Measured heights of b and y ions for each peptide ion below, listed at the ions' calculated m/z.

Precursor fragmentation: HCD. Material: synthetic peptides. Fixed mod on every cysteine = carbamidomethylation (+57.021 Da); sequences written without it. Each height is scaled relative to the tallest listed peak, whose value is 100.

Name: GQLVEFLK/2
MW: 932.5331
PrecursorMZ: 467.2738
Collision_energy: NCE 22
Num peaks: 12
147.113 5 y1
186.087 64 b2
260.197 2 y2
299.171 17 b3
374.734 3 y6++
398.240 3 b4
407.265 6 y3
438.763 2 y7++
536.308 20 y4
635.376 52 y5
748.460 100 y6
787.435 1 b7

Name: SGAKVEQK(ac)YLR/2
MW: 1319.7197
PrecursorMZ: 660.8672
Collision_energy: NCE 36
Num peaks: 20
145.061 13 b2
175.119 18 y1
216.098 6 b3
288.203 5 y2
344.193 7 b4
443.261 20 b5
451.266 9 y3
553.322 17 y8++
572.304 4 b6
588.840 4 y9++
617.351 3 y10++
621.372 12 y4
700.362 1 b7
749.430 32 y5
870.468 2 b8
878.473 100 y6
977.541 98 y7
1033.531 1 b9
1105.636 13 y8
1176.674 3 y9

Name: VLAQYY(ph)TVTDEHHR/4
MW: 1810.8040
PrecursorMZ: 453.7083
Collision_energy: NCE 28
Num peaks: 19
175.119 48 y1
213.160 47 b2
225.122 8 y3++
284.197 8 b3
289.643 22 y4++
312.178 43 y2
347.157 18 y5++
397.681 100 y6++
412.255 17 b4
447.215 56 y7++
449.237 25 y3
467.526 8 y10+++
497.739 72 y8++
575.319 33 b5
578.279 33 y4
619.253 31 y9++
693.306 31 y5
700.785 16 y10++
794.354 65 y6

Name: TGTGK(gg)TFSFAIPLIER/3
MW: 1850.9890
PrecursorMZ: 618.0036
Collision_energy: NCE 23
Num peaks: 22
159.076 1 b2
260.124 1 b3
314.195 39 y5++
370.737 4 y6++
417.246 2 y3
521.254 3 b9++
530.330 2 y4
556.772 24 b10++
559.283 3 b5
613.314 12 b11++
627.382 100 y5
660.331 1 b6
740.466 8 y6
796.943 1 y13++
807.400 2 b7
811.504 6 y7
847.467 1 y14++
894.432 2 b8
958.572 1 y8
1041.500 2 b9
1112.537 17 b10
1225.621 8 b11

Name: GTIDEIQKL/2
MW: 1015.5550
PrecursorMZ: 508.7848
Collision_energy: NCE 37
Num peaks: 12
132.102 9 y1
159.076 34 b2
260.197 100 y2
272.160 2 b3
387.187 5 b4
388.255 30 y3
501.340 16 y4
516.230 5 b5
629.314 1 b6
630.382 18 y5
745.409 57 y6
858.493 11 y7

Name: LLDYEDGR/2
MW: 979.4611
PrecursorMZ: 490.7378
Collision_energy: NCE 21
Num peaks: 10
227.175 36 b2
232.140 4 y2
342.202 10 b3
347.167 3 y3
434.196 3 y7++
476.210 8 y4
505.266 1 b4
639.273 16 y5
754.300 100 y6
867.384 12 y7